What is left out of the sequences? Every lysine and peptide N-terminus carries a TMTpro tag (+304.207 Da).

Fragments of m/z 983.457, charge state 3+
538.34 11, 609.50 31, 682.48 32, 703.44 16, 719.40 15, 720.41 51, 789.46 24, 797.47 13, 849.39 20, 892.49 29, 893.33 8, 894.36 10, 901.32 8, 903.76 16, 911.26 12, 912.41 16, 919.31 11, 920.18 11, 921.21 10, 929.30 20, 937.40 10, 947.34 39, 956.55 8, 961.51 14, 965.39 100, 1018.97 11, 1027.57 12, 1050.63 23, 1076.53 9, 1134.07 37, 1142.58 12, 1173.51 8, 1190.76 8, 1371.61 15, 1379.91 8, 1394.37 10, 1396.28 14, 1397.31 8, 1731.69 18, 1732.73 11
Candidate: QEATDRPDGGMDNDDDDDIPLLAR
Estimated confidence: very likely, 90%
Chemical formula: C113[13C]7H191N33[15N]2O49S | Matched intensity: 43% | From protein: DNA topoisomerase 1 (Top1, P30189) | Organism: Drosophila melanogaster | Precursor neutral mass: 2947.349 Da | Order taken from the database: Q1-D5, R6-D8, G9-D12, N13-D14, P20-R24
Annotation:
| m/z | ion |
|---|---|
| 682.48 | y6 |
| 797.47 | y7 |
| 912.41 | y8 |
| 1027.57 | y9 |
| 1142.58 | y10 |
| 1371.61 | y12 |
| 1731.69 | y16 |
| 1050.63 | y19^2+ |
| 849.39 | b5 |
| 609.50 | b8^2+ |
| 789.46 | b12^2+ |
| 903.76 | b14^2+ |
| 961.51 | b15^2+ |
| 1018.97 | b16^2+ |
| 1076.53 | b17^2+ |
| 1134.07 | b18^2+ |
| 1190.76 | b19^2+ |
| 1732.73 | y16 iso1 |

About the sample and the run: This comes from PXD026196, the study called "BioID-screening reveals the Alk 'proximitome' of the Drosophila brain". Species: Drosophila melanogaster. Streptavidin pull-down of biotinylated proteins from larval brains, on-bead LysC/trypsin digestion, TMTpro labelling, high-pH reversed-phase fractionation; nanoLC C18 on Orbitrap Fusion Lumos, data-dependent SPS-MS3 reporter quantitation. Conditions of this sample: material: larval brain; extract: streptavidin pull-down of biotinylated proteins. Cleavage enzyme: trypsin. Run on Orbitrap Fusion Lumos, fragmented with CID. Fragment m/z values are accurate only to about 0.5.